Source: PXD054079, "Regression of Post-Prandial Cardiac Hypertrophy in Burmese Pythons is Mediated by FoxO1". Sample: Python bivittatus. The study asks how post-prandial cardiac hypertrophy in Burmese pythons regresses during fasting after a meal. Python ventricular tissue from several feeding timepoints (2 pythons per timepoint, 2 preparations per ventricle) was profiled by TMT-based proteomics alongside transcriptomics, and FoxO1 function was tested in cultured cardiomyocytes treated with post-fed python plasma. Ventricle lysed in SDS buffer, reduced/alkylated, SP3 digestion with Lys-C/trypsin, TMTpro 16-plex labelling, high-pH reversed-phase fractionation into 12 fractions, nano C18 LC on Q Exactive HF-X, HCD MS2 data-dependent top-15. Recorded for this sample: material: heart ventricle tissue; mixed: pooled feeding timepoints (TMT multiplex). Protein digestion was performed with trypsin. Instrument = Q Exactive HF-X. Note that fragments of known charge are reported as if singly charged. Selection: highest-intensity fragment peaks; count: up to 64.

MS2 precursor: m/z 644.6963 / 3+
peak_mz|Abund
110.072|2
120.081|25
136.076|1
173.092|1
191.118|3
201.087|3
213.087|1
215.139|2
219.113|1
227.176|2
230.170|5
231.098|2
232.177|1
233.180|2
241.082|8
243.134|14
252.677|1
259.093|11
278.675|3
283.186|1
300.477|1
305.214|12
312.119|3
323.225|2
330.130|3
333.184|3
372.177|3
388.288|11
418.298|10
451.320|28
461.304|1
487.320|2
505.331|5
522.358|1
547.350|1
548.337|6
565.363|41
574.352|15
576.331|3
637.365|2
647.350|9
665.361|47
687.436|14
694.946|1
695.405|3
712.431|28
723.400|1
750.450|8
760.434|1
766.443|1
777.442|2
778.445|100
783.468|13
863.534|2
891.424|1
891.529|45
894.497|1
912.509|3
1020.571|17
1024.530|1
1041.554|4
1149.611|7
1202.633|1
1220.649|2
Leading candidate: (+304.21)-LSC(+57.02)LLEEAFNK(+304.21)
Probability correct: 99%
Formula: C74[13C]14H144N16[15N]4O25S
Monoisotopic mass: 1931.0683 Da
Protein's organism: Python bivittatus
Labelled peaks:
imm. F	120.081
internal-EA-CO	173.092
internal-AF-CO	191.118
internal-EA	201.087
internal-LE-CO	215.139
internal-AF	219.113
internal-LL	227.176
internal-EE-CO	231.098
internal-EE-H2O	241.082
internal-LE	243.134
internal-EE	259.093
y2++	283.186
intact tag	305.214
internal-EEA-H2O	312.119
internal-EEA	330.130
internal-LEE	372.177
b1	418.298
y1	451.320
b2-H2O	487.320
b2	505.331
y2-H2O	547.350
y2-NH3	548.337
y2	565.363
a3	637.365
b3-H2O	647.350
b3	665.361
y3-NH3	695.405
y3	712.431
a4	750.450
b4-H2O	760.434
y4-NH3	766.443
b4	778.445
y4	783.468
a5	863.534
b5	891.529
y5-H2O	894.497
y5	912.509
b6	1020.571
y6-NH3	1024.530
y6	1041.554
b7	1149.611
b8-H2O	1202.633
b8	1220.649